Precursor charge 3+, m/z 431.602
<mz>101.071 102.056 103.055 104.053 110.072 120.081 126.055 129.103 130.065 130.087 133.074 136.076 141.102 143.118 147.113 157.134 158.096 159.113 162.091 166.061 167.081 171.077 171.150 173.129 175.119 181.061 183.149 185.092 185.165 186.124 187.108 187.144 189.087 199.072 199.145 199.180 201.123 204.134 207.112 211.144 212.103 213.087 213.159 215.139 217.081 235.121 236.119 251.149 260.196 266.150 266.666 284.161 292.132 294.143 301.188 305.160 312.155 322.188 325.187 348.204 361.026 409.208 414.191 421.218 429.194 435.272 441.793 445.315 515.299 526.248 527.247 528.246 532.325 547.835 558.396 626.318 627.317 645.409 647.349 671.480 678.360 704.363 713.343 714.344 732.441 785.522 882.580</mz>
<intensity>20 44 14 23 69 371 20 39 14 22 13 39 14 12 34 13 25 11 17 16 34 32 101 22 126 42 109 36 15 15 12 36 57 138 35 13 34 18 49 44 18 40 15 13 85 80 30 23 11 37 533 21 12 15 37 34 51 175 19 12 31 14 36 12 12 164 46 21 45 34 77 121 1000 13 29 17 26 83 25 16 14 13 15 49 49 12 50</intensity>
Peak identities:
  147.11 y1
  260.20 y2
  445.32 y3
  558.40 y4
  671.48 y5
  785.52 y6
  882.58 y7
  441.79 y7++
  547.84 y9++
  199.15 b2
  129.10 y1-H2O
  130.09 y1-NH3
  171.15 a2
Peptide call: VVPDPNIIK[+57.0215]LK, probability 40%

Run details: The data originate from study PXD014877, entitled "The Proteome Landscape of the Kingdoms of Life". The digest was prepared with trypsin. Fragmentation by HCD; spectra measured on Q Exactive.